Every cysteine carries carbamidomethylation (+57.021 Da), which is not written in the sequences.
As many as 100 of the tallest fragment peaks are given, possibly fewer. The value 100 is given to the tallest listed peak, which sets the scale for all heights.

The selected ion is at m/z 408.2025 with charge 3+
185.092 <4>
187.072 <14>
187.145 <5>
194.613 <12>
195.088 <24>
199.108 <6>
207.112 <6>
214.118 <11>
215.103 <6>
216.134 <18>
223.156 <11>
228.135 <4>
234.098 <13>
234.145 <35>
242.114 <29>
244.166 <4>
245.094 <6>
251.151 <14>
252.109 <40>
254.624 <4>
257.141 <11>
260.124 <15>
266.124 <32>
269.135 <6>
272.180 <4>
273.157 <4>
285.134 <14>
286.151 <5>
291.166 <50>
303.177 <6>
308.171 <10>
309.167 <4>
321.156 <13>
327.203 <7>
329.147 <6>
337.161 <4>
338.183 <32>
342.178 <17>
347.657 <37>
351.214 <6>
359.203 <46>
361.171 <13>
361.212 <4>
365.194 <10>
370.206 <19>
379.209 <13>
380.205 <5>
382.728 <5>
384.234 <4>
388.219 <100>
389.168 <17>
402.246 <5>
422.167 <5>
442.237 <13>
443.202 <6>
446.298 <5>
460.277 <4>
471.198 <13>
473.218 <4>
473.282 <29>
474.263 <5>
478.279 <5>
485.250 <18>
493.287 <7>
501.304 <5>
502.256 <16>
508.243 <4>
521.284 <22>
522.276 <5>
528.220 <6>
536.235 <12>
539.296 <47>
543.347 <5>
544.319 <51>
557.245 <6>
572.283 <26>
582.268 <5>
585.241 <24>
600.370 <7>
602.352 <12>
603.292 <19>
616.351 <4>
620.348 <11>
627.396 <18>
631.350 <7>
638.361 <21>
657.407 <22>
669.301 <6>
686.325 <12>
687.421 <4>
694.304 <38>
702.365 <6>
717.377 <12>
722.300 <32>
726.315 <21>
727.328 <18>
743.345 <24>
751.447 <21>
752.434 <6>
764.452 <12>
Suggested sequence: DAFHGGHLPGSK (prob. 99%)
Formula: C54H79N17O16 | Monoisotopic mass: 1221.5891 Da | Precursor mass error: -2.8 ppm | Explained intensity: 35% | Cleavages seen: 8 of 11 | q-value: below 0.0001 | From protein: Adenylate kinase (LMXM_23_1690, E9AWG6) | Location: 109-120 | Organism: Leishmania mexicana
Matched peaks: {"y(2) +SK": 234.145, "y(3) +G": 291.166, "y(4) +P": 388.219, "y(4)++": 194.613, "y(5) +L": 501.304, "y(6) +H": 638.361, "b(2) +DA": 187.072, "b(4) +FH": 471.198, "b(5) +G": 528.220, "b(6) +G": 585.241, "b(7) +H": 722.300, "y(2)-H2O": 216.134, "y(3)-H2O": 273.157, "y(4)-H2O": 370.206, "y(6)-H2O": 620.348, "a(4)": 443.202, "a(6)": 557.245, "a(7)": 694.304, "internal PGS": 242.114, "internal HGG": 252.109, "internal GHL": 308.171, "internal GGHL": 365.194, "internal HGGH": 389.168}
Likely interfering peptide: SALAAVQR [z=2] - y(2) 303.177, y(3) 402.246, y(4) 473.282, y(5) 544.319, y(6) 657.407

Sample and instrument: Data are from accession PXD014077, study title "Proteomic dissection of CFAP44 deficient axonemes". Source species: Leishmania mexicana MHOM/GT/2001/U1103. Conditions of this sample: strain: MHOM/GT/2001/U1103 Cas9 T7; material: flagellar skeletons (axonemes) of promastigotes; genotype: parental (Cas9 T7); extract: detergent- and salt-insoluble flagellar skeleton fraction. Protease used: trypsin. Instrument: Q Exactive, HCD.